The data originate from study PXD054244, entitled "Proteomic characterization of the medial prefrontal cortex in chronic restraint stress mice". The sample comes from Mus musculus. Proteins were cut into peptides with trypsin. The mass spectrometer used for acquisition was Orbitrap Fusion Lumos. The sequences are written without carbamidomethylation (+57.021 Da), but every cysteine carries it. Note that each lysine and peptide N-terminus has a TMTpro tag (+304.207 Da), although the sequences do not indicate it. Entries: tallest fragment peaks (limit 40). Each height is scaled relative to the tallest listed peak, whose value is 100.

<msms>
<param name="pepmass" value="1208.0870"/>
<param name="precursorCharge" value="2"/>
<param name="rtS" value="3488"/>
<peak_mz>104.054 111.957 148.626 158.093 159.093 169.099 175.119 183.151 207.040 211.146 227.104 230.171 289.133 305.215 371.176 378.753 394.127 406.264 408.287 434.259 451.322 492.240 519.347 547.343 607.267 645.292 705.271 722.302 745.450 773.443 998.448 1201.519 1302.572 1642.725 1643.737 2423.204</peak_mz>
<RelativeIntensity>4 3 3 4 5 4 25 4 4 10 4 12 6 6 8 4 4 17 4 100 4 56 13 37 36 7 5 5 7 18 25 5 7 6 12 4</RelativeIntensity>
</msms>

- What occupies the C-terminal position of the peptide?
  Arginine, i.e. R.

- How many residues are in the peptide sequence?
  17 residues.

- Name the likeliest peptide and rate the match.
  ELPEPLMTSDLYDDWMR
ID confidence: high, 99%

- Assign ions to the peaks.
  175.119 = y1 | 492.240 = y3 | 607.267 = y4 | 722.302 = y5 | 998.448 = y7 | 1642.725 = y13 | 434.259 = b1 | 547.343 = b2 | 773.443 = b4 | 158.093 = y1-NH3 | 289.133 = y2-NH3 | 705.271 = y5-NH3 | 406.264 = a1 | 519.347 = a2 | 183.151 = internal-LP-CO | 211.146 = internal-LP | 227.104 = internal-PE | 394.127 = internal-YDD | 645.292 = internal-PLMTSD | 104.054 = immonium M | 159.093 = immonium W | 305.215 = intact tag | 1643.737 = y13 13C

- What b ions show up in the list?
  b1, b2 and b4.

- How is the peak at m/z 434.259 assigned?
  The ion b1 gives the peak at m/z 434.259; it corresponds to the first residue (E), charge 1+.